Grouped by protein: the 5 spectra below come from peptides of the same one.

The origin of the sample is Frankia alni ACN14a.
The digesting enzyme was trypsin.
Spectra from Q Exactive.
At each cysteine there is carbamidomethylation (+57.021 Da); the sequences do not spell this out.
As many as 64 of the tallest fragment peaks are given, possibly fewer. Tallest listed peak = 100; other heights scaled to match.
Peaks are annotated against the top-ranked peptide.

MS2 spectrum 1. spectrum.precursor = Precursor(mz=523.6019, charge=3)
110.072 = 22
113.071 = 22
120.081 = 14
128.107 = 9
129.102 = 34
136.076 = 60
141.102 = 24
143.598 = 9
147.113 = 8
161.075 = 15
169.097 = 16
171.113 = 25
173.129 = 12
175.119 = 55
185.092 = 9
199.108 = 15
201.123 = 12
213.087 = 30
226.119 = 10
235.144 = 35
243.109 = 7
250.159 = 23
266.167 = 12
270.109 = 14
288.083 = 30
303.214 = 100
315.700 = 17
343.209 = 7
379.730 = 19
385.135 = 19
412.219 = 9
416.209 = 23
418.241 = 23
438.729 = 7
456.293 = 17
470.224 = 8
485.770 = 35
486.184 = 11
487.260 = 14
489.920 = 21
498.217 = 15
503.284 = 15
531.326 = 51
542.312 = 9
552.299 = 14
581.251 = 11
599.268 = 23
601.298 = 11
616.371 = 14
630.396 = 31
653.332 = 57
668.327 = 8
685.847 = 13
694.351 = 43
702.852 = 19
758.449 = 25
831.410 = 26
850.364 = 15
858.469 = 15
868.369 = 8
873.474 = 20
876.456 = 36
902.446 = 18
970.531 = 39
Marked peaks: 303.214 -> y2 | 175.119 -> y1 | 531.326 -> y4 | 970.531 -> y9 | 485.770 -> y9++ | 630.396 -> y5 | 288.083 -> internal DGD | 213.087 -> internal PD | 171.113 -> a2 | 758.449 -> y7 | 599.268 -> b6 | 418.241 -> y3 | 489.920 -> y14+++ | 873.474 -> y8 | 385.135 -> internal PDGD | 379.730 -> y7++ | 315.700 -> y5++ | 498.217 -> internal PDGDL | 850.364 -> b9-H2O | 199.108 -> b2 | 270.109 -> internal PDG | 685.847 -> y13++ | 266.167 -> y4++ | 486.184 -> b5 | 581.251 -> b6-H2O | 143.598 -> y2-NH3++ | 185.092 -> internal PD-CO | 542.312 -> y10++ | 868.369 -> b9
Proposed peptide: TPDGDLPDGAVLDKR
Assignment confidence: 99%

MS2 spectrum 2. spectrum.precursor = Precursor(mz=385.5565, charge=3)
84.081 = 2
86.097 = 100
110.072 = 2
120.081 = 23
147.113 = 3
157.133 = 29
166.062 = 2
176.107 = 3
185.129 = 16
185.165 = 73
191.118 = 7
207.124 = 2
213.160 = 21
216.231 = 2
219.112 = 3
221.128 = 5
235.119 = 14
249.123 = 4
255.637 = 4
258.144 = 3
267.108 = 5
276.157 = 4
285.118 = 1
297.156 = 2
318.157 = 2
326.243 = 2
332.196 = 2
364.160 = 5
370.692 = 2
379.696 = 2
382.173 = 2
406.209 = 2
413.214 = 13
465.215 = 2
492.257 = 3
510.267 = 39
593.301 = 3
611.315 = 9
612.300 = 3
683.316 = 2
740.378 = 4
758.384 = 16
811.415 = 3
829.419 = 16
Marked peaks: 86.097 -> imm(L/I) | 185.165 -> a2 | 510.267 -> y4 | 157.133 -> internal LA-CO | 120.081 -> imm(F) | 213.160 -> b2 | 829.419 -> y7 | 185.129 -> internal LA | 758.384 -> y6 | 235.119 -> internal PH | 413.214 -> y3 | 611.315 -> y5 | 191.118 -> internal AF-CO | 267.108 -> internal HE | 221.128 -> internal FT-CO | 364.160 -> internal PHE | 249.123 -> internal FT | 276.157 -> y2 | 740.378 -> y6-H2O | 255.637 -> y4++ | 492.257 -> y4-H2O | 219.112 -> internal AF | 593.301 -> y5-H2O | 258.144 -> y2-H2O | 147.113 -> y1 | 811.415 -> y7-H2O | 406.209 -> y7-H2O++ | 207.124 -> internal PH-CO | 110.072 -> imm(H) | 370.692 -> y6-H2O++ | 332.196 -> internal LAF | 297.156 -> y5-H2O++ | 379.696 -> y6++ | 84.081 -> imm(K-NH3) | 326.243 -> b3
Proposed peptide: LVLAFTPHEK
Assignment confidence: 99%

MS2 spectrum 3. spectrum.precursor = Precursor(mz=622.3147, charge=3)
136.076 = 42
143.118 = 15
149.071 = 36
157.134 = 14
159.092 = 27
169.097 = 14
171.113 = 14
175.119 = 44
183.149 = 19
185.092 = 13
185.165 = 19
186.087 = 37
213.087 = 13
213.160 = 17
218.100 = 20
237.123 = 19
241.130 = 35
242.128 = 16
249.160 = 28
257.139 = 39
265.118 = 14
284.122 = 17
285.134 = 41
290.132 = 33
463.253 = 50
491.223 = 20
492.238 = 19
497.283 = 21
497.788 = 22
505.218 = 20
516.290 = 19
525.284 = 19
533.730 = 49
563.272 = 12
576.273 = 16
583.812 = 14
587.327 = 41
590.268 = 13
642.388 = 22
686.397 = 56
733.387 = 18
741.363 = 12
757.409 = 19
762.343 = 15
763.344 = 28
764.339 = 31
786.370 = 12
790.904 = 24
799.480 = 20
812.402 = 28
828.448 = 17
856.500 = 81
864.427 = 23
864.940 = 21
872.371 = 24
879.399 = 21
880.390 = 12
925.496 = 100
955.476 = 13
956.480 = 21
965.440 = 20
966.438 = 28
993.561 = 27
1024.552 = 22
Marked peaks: 856.500 -> y10 | 686.397 -> y8 | 533.730 -> b10++ | 175.119 -> y1 | 285.134 -> b2 | 587.327 -> y7 | 257.139 -> a2 | 993.561 -> y11 | 790.904 -> y17++ | 872.371 -> b8 | 864.427 -> y18++ | 497.788 -> y11++ M+1 | 497.283 -> y11++ | 799.480 -> y9 | 505.218 -> b9++ | 516.290 -> y6 | 733.387 -> y16++ | 590.268 -> b11++
Proposed peptide: HFDLGACAHGIVAAAAAGR
Assignment confidence: 99%

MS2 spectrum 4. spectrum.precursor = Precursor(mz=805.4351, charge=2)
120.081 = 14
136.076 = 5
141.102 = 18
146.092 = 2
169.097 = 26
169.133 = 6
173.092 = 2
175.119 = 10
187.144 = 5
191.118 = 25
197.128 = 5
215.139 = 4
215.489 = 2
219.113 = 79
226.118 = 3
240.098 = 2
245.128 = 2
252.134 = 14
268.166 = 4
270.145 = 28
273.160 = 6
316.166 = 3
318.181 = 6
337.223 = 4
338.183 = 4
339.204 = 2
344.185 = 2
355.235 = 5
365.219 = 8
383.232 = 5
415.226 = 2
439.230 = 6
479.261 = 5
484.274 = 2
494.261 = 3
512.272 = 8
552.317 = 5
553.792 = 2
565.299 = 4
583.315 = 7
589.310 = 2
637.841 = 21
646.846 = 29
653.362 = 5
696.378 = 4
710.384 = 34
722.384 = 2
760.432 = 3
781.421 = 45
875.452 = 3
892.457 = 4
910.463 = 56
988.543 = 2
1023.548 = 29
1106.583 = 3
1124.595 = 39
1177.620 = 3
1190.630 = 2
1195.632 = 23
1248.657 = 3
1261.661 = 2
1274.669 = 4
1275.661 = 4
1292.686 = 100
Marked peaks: 1292.686 -> y12 | 219.113 -> b2 | 910.463 -> y8 | 781.421 -> y7 | 1124.595 -> y10 | 710.384 -> y6 | 646.846 -> y12++ | 1023.548 -> y9 | 270.145 -> internal PAT | 169.097 -> internal PA | 191.118 -> a2 | 1195.632 -> y11 | 637.841 -> y12-H2O++ | 141.102 -> internal PA-CO | 120.081 -> imm(F) | 252.134 -> internal PAT-H2O | 175.119 -> y1 | 512.272 -> internal PATLE | 318.181 -> b3 | 439.230 -> y3 | 169.133 -> internal VP-CO | 383.232 -> internal PATL | 653.362 -> y5 | 187.144 -> internal TL-CO | 197.128 -> internal VP | 552.317 -> y4 | 136.076 -> imm(Y) | 268.166 -> internal AVP | 892.457 -> y8-H2O | 215.139 -> internal TL | 338.183 -> y2 | 1275.661 -> y12-NH3 | 696.378 -> y13++ | 1274.669 -> y12-H2O | 1177.620 -> y11-H2O | 1106.583 -> y10-H2O | 553.792 -> y10-H2O++ | 589.310 -> y11-H2O++ | 344.185 -> internal TLE | 173.092 -> internal AT | 339.204 -> internal AVPA
Proposed peptide: FAVPATLEAGTLTYR
Assignment confidence: 99%

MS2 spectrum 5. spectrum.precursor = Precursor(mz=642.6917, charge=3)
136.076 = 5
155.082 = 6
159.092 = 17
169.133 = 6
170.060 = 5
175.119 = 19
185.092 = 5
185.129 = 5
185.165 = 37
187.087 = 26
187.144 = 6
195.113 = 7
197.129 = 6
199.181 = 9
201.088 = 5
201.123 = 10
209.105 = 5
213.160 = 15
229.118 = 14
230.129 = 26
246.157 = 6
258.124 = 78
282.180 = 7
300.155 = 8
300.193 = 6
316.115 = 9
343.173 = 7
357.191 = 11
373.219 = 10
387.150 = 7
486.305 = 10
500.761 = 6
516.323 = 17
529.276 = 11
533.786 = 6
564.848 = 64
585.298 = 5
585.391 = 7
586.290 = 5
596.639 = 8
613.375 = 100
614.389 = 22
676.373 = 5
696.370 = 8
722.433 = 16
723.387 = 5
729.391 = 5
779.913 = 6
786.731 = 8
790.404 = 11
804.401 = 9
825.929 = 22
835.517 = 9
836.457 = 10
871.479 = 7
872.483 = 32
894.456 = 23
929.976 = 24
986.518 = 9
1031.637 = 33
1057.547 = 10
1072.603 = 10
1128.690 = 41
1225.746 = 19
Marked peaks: 613.375 -> y11++ | 258.124 -> b2 | 564.848 -> y10++ | 1128.690 -> y10 | 185.165 -> internal VL-CO | 1031.637 -> y9 | 230.129 -> a2 | 1225.746 -> y11 | 175.119 -> y1 | 516.323 -> y9++ | 159.092 -> imm(W) | 722.433 -> y6 | 213.160 -> internal VL | 229.118 -> internal VE | 357.191 -> b3 | 373.219 -> y3 | 201.123 -> internal VE-CO | 486.305 -> y4 | 835.517 -> y7 | 300.155 -> internal VEA | 195.113 -> internal PP | 169.133 -> internal PV-CO | 197.129 -> internal PV | 201.088 -> internal EA | 185.092 -> internal SP
Proposed peptide: AWVEAGSPPPVLHVLPTR
Assignment confidence: 99%

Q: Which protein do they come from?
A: Protein-L-isoaspartate O-methyltransferase (FRAAL2702, Q0RMA4).

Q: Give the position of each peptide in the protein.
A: FAVPATLEAGTLTYR (320-334), HFDLGACAHGIVAAAAAGR (343-361), AWVEAGSPPPVLHVLPTR (368-385), TPDGDLPDGAVLDKR (386-400), LVLAFTPHEK (404-413).

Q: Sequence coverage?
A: They account for 77 of the protein's 416 residues (19%).